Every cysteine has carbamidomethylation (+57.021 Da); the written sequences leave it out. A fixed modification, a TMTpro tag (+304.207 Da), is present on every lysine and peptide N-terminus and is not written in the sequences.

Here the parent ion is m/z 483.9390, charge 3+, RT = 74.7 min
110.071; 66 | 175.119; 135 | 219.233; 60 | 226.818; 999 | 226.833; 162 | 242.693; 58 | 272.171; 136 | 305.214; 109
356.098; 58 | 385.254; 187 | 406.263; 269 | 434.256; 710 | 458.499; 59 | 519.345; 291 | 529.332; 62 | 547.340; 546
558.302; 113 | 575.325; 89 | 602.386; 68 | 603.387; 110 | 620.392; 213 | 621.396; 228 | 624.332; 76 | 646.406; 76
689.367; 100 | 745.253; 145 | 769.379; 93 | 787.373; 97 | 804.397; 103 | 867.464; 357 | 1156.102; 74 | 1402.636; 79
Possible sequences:
#1 EIVDNW(kyn)LPR	probable
Mods: oxidation to kynurenine on W6
Formula: C59[13C]7H105N15[15N]2O19
Precursor error: +0.2 ppm
Bond coverage: 8 of 8
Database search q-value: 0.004
Neutral mass: 1448.795 Da
Peak identities: y1 175.119 | y2 272.171 | whole tag 305.214 | y3 385.254 | a1 406.263 | b1 434.256 | a2 519.345 | b2-H2O 529.332 | b2 547.340 | y4-NH3 558.302 | y4 575.325 | b3 646.406 | y5 689.367 | y6-NH3 787.373 | y6 804.397

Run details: Digest: trypsin. Instrument = Orbitrap Fusion Lumos.